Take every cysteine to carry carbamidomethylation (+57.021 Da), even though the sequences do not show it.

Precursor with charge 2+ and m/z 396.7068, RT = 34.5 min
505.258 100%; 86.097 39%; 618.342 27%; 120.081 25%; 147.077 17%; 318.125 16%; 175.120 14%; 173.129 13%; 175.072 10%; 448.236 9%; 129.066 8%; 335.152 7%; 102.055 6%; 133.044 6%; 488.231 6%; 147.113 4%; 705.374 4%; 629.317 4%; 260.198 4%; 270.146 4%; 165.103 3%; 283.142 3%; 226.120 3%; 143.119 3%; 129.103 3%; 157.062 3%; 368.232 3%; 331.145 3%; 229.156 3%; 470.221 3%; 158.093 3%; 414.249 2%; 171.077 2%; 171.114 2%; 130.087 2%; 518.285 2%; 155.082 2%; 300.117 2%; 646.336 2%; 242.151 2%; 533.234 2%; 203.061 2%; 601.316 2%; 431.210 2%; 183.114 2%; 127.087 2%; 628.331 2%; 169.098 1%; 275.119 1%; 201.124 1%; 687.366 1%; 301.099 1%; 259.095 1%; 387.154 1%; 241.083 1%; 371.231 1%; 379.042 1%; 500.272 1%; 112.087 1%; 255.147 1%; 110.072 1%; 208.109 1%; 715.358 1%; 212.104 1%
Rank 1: SSIGLCR (confidence 99%)
Mods: only the fixed ones | Theoretical neutral mass: 791.3960 Da | Error: +3.9 ppm | Share of listed intensity explained: 72% | Cleavages seen: 6 of 6 | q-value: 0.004 | Protein: Nephronectin (NPNT, Q6UXI9) | Organism: Homo sapiens | Order not shown by the fragments: none
Peak annotations: [(86.097, "imm L/I"), (112.087, "imm R-NH3"), (133.044, "imm C(cam)"), (143.119, "IG-CO internal"), (147.077, "a2"), (157.062, "b2-H2O"), (158.093, "y1-NH3"), (171.114, "IG internal"), (173.129, "SI-CO internal"), (175.072, "b2"), (175.120, "y1"), (183.114, "SI-H2O internal"), (201.124, "SI internal"), (270.146, "b3-H2O"), (318.125, "y2-NH3"), (331.145, "GLC internal"), (335.152, "y2"), (371.231, "SIGL internal"), (431.210, "y3-NH3"), (448.236, "y3"), (488.231, "y4-NH3"), (505.258, "y4"), (601.316, "y5-NH3"), (618.342, "y5"), (687.366, "y6-H2O"), (705.374, "y6")]

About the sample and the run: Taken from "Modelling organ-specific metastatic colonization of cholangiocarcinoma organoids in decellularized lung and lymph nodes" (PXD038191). The sample was obtained from Homo sapiens. Experimental condition: material: decellularized lung tissue. The proteins were cleaved with trypsin. Data were collected with HCD fragmentation on Orbitrap Fusion Lumos.